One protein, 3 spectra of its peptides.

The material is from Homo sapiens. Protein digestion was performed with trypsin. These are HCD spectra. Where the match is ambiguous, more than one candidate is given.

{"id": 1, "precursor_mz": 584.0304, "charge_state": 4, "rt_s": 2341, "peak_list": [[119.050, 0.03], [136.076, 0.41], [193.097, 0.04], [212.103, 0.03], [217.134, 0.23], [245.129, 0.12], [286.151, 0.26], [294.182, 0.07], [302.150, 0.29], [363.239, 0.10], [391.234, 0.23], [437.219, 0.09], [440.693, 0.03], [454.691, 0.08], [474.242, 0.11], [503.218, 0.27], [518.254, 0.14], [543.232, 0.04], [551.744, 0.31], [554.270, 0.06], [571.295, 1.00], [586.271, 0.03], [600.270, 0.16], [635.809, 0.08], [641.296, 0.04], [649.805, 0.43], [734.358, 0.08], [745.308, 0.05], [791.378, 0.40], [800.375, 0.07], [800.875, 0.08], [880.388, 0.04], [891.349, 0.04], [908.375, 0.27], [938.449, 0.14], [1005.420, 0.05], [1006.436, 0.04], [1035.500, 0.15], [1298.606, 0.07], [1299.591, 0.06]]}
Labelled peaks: y4 474.242, y5 571.295, y5(2+) 286.151, y6 734.358, y7 791.378, y8 938.449, y9 1035.500, y9(2+) 518.254, b7 745.308, b8 908.375, b8(2+) 454.691, b9 1005.420, b9(2+) 503.218, b10(2+) 551.744, b11(2+) 600.270, b12 1298.606, b12(2+) 649.805, b15(2+) 800.375, y5-NH3 554.270, b8-NH3 891.349, b10-NH3(2+) 543.232, b12-NH3(2+) 641.296, internal PN 212.103, internal PF-CO 217.134, internal PF 245.129, internal PPV 294.182, internal PFG 302.150, internal PPPV 391.234, imm(Y) 136.076, b15(2+) isotope 800.875
Putative IDs: {"GNGHQNHYPPPVPFGYPNQGR": "near certain, 99%"}

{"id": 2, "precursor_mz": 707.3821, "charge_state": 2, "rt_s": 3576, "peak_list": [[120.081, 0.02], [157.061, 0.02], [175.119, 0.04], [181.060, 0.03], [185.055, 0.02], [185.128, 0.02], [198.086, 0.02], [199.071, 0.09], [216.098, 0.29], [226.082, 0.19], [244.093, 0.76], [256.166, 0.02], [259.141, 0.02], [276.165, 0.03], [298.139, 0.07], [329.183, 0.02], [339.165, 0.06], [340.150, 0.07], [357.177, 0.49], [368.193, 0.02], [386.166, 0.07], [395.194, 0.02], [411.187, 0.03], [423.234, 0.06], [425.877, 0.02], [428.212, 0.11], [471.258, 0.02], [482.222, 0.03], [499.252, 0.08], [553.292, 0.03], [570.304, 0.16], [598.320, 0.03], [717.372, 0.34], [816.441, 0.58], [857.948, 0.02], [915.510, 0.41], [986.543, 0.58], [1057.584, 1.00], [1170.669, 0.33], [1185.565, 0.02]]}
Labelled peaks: y1 175.119, y2 276.165, y3 423.234, y4 570.304, y5 717.372, y6 816.441, y7 915.510, y8 986.543, y9 1057.584, y10 1170.669, b2 244.093, b3 357.177, b4 428.212, b5 499.252, b6 598.320, y2-NH3 259.141, b2-H2O 226.082, b3-H2O 339.165, b3-NH3 340.150, b4-NH3 411.187, b5-NH3 482.222, a2 216.098, a3 329.183, a5 471.258, internal IA 185.128, internal IAA 256.166, imm(F) 120.081
Putative IDs: {"NEIAAVVFFFTR": "near certain, 99%"}

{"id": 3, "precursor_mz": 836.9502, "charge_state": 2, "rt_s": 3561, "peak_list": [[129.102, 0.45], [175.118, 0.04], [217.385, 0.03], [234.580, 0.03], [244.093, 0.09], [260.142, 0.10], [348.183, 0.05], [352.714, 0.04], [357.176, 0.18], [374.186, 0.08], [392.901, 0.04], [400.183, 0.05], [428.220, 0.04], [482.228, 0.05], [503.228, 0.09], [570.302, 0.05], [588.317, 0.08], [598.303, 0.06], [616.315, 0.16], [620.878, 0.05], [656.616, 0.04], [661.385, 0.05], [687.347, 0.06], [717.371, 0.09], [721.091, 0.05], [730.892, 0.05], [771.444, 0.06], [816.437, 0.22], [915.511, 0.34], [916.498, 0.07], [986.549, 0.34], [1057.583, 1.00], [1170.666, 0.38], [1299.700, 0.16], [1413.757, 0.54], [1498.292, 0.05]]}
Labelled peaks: y1 175.118, y4 570.302, y5 717.371, y6 816.437, y7 915.511, y8 986.549, y9 1057.583, y10 1170.666, y11 1299.700, y12 1413.757, b2 260.142, b3 374.186, b4 503.228, b5 616.315, b6 687.347, b5-H2O 598.303, a5 588.317, internal NE 244.093, internal NEI 357.176
Putative IDs: {"MKNEIAAVVFFFTR": "near certain, 99%"}

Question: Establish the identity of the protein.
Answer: Protein BTG3 (BTG3, Q14201).

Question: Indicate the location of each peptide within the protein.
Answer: MKNEIAAVVFFFTR (1-14), NEIAAVVFFFTR (3-14), GNGHQNHYPPPVPFGYPNQGR (198-218).

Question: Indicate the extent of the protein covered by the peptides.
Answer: Of 252 residues, they cover 35 (14%).